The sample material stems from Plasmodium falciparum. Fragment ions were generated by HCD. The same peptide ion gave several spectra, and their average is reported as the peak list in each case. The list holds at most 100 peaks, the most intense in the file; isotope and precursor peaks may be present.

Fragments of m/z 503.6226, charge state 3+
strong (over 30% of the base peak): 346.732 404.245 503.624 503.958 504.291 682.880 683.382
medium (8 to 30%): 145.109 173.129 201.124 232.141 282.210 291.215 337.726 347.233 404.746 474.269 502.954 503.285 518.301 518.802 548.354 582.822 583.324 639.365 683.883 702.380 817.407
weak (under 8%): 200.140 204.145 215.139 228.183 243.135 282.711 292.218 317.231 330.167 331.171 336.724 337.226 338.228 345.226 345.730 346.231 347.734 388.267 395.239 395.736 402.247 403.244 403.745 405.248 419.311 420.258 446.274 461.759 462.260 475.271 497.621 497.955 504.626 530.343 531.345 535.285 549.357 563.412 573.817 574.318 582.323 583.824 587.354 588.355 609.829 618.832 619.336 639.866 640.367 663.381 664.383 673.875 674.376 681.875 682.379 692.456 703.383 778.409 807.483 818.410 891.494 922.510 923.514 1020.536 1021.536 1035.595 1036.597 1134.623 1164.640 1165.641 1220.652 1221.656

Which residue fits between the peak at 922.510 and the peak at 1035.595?
gap=113.085; residue=leucine or isoleucine (L/I); residue mass=113.084

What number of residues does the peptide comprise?
Number of residues: 9.

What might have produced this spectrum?
(itraq4)-SIEIDDEK(itraq4)K(itraq4), 99%

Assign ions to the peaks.
291.215 (y(1)) | 563.412 (y(2)) | 282.210 (y(2)(2+)) | 692.456 (y(3)) | 346.732 (y(3)(2+)) | 807.483 (y(4)) | 404.245 (y(4)(2+)) | 922.510 (y(5)) | 461.759 (y(5)(2+)) | 1035.595 (y(6)) | 518.301 (y(6)(2+)) | 1164.640 (y(7)) | 582.822 (y(7)(2+)) | 639.365 (y(8)(2+)) | 232.141 (b(1)) | 345.226 (b(2)) | 474.269 (b(3)) | 587.354 (b(4)) | 702.380 (b(5)) | 817.407 (b(6)) | 609.829 (b(8)(2+)) | 337.726 (y(3)-H2O(2+)) | 395.239 (y(4)-H2O(2+)) | 573.817 (y(7)-H2O(2+)) | 204.145 (a(1)) | 317.231 (a(2)) | 446.274 (a(3)) | 674.376 (a(5)) | 497.621 (p-H2O(3+)) | 503.624 (p(3+)) | 215.139 (internal IE-CO) | 243.135 (internal IE) | 402.247 (internal EK(itraq4)) | 145.109 (intact tag) | 282.711 (y(2)(2+) M+1) | 292.218 (y(1) M+1) | 338.228 (y(3)-H2O(2+) M+1) | 347.233 (y(3)(2+) M+1) | 347.734 (y(3)(2+) M+2) | 395.736 (y(4)-H2O(2+) M+1) | 404.746 (y(4)(2+) M+1) | 405.248 (y(4)(2+) M+2) | 462.260 (y(5)(2+) M+1) | 475.271 (b(3) M+1) | 497.955 (p-H2O(3+) M+1) | 503.958 (p(3+) M+1) | 504.291 (p(3+) M+2) | 504.626 (p(3+) M+3) | 518.802 (y(6)(2+) M+1) | 574.318 (y(7)-H2O(2+) M+1) | 583.324 (y(7)(2+) M+1) | 583.824 (y(7)(2+) M+2) | 588.355 (b(4) M+1) | 639.866 (y(8)(2+) M+1) | 640.367 (y(8)(2+) M+2) | 703.383 (b(5) M+1) | 818.410 (b(6) M+1) | 923.514 (y(5) M+1) | 1036.597 (y(6) M+1) | 1165.641 (y(7) M+1)

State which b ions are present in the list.
b1, b2, b3, b4, b5, b6 and b8.

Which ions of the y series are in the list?
y1, y2, y3, y4, y5, y6, y7 and y8.